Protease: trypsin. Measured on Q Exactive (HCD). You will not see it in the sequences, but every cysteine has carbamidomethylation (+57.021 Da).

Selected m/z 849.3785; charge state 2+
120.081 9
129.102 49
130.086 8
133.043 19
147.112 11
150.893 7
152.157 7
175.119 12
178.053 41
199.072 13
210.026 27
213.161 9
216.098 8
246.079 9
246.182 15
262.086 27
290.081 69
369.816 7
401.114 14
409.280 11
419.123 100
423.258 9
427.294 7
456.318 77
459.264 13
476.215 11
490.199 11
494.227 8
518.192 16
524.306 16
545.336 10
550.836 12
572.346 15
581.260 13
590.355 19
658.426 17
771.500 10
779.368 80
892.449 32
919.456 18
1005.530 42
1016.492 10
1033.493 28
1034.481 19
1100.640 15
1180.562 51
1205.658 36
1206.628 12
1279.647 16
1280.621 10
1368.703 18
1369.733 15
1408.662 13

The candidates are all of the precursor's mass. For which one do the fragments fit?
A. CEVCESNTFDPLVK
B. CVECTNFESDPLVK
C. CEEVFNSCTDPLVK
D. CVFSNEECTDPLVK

Choice C, CEEVFNSCTDPLVK. Totals of matched b and y ions: 5 for A, 3 for B, 11 for C and 3 for D.

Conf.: 99%
Peak assignments:
120.08	imm(F)
129.10	y1-H2O
130.09	y1-NH3
133.04	a1
147.11	y1
213.16	int. LV
246.18	y2
262.09	a2
290.08	b2
401.11	b3-H2O
419.12	b3
456.32	y4
490.20	a4
518.19	b4
919.46	y8
1033.49	y9
1180.56	y10
1279.65	y11
1408.66	y12